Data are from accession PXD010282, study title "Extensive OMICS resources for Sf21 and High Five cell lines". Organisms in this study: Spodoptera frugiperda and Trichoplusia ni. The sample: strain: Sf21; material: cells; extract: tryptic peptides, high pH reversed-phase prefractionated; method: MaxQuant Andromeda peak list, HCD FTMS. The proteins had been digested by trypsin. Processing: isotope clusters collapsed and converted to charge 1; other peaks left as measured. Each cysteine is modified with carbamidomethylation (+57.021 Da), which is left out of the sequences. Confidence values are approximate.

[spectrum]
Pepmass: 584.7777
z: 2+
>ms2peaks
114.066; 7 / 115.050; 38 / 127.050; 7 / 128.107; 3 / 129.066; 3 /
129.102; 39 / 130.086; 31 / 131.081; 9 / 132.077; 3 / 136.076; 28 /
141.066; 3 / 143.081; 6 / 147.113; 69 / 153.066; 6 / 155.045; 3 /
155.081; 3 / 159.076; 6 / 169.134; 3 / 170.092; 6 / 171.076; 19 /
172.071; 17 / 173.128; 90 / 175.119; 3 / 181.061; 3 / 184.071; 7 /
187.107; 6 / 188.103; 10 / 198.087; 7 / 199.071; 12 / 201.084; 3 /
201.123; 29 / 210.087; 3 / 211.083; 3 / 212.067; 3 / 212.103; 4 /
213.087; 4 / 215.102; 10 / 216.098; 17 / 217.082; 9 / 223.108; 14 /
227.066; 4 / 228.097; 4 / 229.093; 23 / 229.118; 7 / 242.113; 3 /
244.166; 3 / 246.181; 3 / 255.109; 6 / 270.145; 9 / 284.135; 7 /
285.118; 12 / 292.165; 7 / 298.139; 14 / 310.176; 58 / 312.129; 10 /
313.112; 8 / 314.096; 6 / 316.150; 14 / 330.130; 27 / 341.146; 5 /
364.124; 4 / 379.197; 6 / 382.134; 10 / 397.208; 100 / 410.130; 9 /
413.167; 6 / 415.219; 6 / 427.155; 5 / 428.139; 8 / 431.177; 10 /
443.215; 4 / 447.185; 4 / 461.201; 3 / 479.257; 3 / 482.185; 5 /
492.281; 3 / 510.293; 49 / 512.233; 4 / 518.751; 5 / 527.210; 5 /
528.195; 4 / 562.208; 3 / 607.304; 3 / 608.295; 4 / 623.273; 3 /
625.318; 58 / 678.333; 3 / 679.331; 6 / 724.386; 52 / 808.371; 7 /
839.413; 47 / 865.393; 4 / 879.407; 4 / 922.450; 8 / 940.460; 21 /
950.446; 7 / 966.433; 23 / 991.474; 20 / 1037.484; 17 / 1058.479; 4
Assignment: GGNTDVDISYK (confident, 99%)
Formula: C49H77N13O20; Monoisotopic mass: 1167.5408 Da; Intensity explained: 75%; Bonds covered: 9 of 10; Observed mass: 1167.541 Da; Residues the ladder does not order: none
Marked peaks:
115.05 b(2)
129.10 y(1)-H2O
130.09 y(1)-NH3
136.08 imm(Y)
147.11 y(1)
172.07 int. GN
173.13 int. IS-CO
187.11 int. DV-CO
188.10 int. NT-CO
198.09 int. NT-H2O
199.07 int. TD-H2O
201.12 int. IS
211.08 b(3)-H2O
212.07 b(3)-NH3
215.10 int. DV
216.10 int. NT
217.08 int. TD
229.09 b(3)
229.12 int. DI
292.17 y(2)-H2O
298.14 int. TDV-H2O
310.18 y(2)
312.13 b(4)-H2O
313.11 b(4)-NH3
316.15 int. TDV
330.13 int. DVD
379.20 y(3)-H2O
397.21 y(3)
415.22 int. VDIS
427.16 b(5)-H2O
428.14 b(5)-NH3
431.18 int. TDVD
443.22 int. DVDI
492.28 y(4)-H2O
510.29 y(4)
518.75 y(9)-H2O²⁺
527.21 b(6)-NH3
607.30 y(5)-H2O
608.30 y(5)-NH3
625.32 y(5)
724.39 y(6)
839.41 y(7)
922.45 y(8)-H2O
940.46 y(8)
1037.48 y(9)-NH3